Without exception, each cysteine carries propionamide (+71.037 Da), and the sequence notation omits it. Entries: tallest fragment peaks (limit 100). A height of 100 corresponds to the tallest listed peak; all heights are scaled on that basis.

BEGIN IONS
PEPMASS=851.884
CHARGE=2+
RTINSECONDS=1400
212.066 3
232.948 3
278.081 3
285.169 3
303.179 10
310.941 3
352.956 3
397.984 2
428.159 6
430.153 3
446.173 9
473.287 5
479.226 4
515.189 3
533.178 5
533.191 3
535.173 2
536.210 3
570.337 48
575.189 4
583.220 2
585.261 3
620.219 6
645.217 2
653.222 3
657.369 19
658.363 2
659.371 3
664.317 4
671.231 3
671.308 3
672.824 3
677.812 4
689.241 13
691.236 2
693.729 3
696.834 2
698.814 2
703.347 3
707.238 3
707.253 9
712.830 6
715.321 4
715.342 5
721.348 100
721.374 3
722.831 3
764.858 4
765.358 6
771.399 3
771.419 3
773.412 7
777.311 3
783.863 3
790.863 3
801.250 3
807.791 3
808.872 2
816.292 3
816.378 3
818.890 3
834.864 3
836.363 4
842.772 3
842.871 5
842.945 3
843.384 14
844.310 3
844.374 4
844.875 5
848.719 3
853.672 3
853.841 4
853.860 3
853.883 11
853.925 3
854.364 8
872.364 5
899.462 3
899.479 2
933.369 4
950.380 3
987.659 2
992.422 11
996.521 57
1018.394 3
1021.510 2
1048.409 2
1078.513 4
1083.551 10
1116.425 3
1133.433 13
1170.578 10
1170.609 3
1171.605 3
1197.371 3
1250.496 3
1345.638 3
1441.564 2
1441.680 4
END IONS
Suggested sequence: CSPCSSPQNSPGLQR, almost certain, 99%
Intensity explained: 59%
Cleavages seen: 12 of 14
Precursor neutral mass: 1701.753 Da
Residues whose order the peaks leave open: G12-L13, Q14-R15
Identified fragments: 721.348 = y13++; 996.521 = y9; 570.337 = y5; 657.369 = y6; 843.384 = p-NH3++; 1133.433 = b10; 689.241 = b6-H2O; 303.179 = y2; 1170.578 = y11; 1083.551 = y10; 446.173 = internal-SPCS; 707.253 = b6; 765.358 = y14++ 13C; 620.219 = b5; 712.830 = y13-NH3++; 473.287 = y4; 842.871 = p-H2O++; 1441.680 = y13; 664.317 = y12-NH3++; 764.858 = y14++; 771.419 = y7; 285.169 = y2-H2O; 672.824 = y12++; 1116.425 = b10-NH3; 533.191 = b4; 899.462 = y8

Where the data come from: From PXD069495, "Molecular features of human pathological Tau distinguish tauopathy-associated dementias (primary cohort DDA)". Taxonomy: Homo sapiens. Conditions of this sample: material: cerebral cortex; clinical group: chronic traumatic encephalopathy; extract: sarkosyl-insoluble fraction. Digestion enzyme: trypsin. Instrument for these spectra: timsTOF Pro.